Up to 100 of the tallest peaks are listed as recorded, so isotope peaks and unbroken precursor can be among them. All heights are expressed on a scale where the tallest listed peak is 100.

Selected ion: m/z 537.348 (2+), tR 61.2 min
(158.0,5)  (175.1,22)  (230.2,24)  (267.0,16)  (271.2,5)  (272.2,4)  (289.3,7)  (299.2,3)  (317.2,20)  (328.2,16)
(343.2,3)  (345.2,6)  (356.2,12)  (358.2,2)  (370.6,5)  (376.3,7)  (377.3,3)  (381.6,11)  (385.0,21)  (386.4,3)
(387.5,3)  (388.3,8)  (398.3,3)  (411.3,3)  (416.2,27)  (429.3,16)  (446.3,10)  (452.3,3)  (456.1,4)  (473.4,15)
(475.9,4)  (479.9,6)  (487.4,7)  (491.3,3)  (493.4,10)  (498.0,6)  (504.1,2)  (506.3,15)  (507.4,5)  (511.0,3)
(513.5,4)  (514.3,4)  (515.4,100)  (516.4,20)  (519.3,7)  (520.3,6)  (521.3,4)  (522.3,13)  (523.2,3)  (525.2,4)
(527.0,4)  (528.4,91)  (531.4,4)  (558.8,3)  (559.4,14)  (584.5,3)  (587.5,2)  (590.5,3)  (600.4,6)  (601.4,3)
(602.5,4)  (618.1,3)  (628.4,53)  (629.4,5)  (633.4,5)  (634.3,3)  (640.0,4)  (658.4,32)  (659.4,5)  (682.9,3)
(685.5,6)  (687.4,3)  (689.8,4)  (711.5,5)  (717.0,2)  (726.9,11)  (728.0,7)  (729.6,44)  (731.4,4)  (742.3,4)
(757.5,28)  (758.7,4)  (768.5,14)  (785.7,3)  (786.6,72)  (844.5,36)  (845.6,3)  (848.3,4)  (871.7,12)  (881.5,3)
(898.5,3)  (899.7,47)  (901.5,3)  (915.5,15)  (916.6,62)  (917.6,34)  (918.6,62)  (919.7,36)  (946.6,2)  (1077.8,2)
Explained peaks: {"175.1": "y1 +R", "345.2": "y3 +GL", "446.3": "y4 +T", "559.4": "y5 +I", "658.4": "y6 +V", "757.5": "y7 +V", "317.2": "b1 +(tmt)-S", "416.2": "b2 +V", "515.4": "b3 +V", "628.4": "b4 +I", "729.6": "b5 +T", "786.6": "b6 +G", "899.7": "b7 +L", "328.2": "y3-NH3", "429.3": "y4-NH3", "398.3": "b2-H2O", "711.5": "b5-H2O", "768.5": "b6-H2O", "881.5": "b7-H2O", "289.3": "a1", "388.3": "a2", "487.4": "a3", "871.7": "a7", "528.4": "p-H2O^2", "516.4": "b3 iso1", "629.4": "b4 iso1", "659.4": "y6 iso1", "758.7": "y7 iso1"}
Ranked matches: {"(tmt)-SVVITGLR": "confident"}
Chemical formula: C45[13C]4H89N12[15N]O13
Theoretical neutral mass: 1072.6807 Da
Matched intensity: 53%
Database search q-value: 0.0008
Order not shown by the fragments: none

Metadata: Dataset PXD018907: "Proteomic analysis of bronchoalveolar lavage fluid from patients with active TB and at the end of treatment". The sample was sourced from Homo sapiens. Exploratory study of the host proteome in bronchoalveolar lavage fluid supernatant from tuberculosis patients, comparing active pretreatment TB cases with clinically cured patients at the end of standard 6-month therapy (one of whom later relapsed). All ten patient samples were multiplexed in a single TMT 10-plex set and fractionated into 10 fractions before LC-MS. Sample conditions: material: bronchoalveolar lavage fluid supernatant; mixed groups: active TB pretreatment and end of treatment in one TMT set; extract: albumin and IgG depleted, C18 StageTip fractionated peptides; fraction: fraction 7. Proteins were digested with trypsin. Note that the data were acquired on Orbitrap Fusion Lumos with CID fragmentation. The fragment scans are low resolution (about ±0.5 m/z).